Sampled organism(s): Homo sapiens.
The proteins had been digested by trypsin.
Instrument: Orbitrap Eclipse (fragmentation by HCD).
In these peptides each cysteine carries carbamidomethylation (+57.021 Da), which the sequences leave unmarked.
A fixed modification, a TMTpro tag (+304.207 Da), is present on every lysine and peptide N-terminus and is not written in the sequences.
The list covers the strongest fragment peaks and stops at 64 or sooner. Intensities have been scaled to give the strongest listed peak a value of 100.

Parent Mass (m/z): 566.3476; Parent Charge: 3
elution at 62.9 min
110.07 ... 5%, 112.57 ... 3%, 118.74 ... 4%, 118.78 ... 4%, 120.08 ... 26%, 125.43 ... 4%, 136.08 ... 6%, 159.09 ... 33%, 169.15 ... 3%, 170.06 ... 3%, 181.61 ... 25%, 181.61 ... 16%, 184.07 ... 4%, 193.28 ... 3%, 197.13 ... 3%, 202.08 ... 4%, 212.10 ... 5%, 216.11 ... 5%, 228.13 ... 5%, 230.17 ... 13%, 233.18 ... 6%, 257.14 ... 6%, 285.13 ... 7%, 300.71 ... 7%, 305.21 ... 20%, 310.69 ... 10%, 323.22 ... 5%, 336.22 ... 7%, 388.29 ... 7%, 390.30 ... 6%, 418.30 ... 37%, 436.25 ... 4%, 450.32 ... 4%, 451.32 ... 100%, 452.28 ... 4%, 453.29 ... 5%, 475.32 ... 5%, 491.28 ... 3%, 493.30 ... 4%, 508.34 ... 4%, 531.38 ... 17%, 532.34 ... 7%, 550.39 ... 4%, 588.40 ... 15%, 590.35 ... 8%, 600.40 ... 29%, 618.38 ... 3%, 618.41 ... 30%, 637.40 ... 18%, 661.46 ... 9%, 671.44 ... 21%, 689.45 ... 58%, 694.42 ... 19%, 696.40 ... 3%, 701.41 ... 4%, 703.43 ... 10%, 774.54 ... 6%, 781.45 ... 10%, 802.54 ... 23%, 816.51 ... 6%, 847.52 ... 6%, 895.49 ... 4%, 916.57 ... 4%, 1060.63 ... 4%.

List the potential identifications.
LLSALNSGWK (0.99)

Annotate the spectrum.
159.09 immonium W, 184.07 internal NS-H2O, 202.08 internal NS, 228.13 internal LN, 305.21 whole tag, 310.69 y_2-NH3^2, 390.30 a_1, 418.30 b_1, 451.32 y_1, 531.38 b_2, 600.40 b_3-H2O, 618.41 b_3, 637.40 y_2, 661.46 a_4, 671.44 b_4-H2O, 689.45 b_4, 694.42 y_3, 774.54 a_5, 781.45 y_4, 802.54 b_5, 895.49 y_5, 916.57 b_6, 1060.63 b_8

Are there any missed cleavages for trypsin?
None were missed.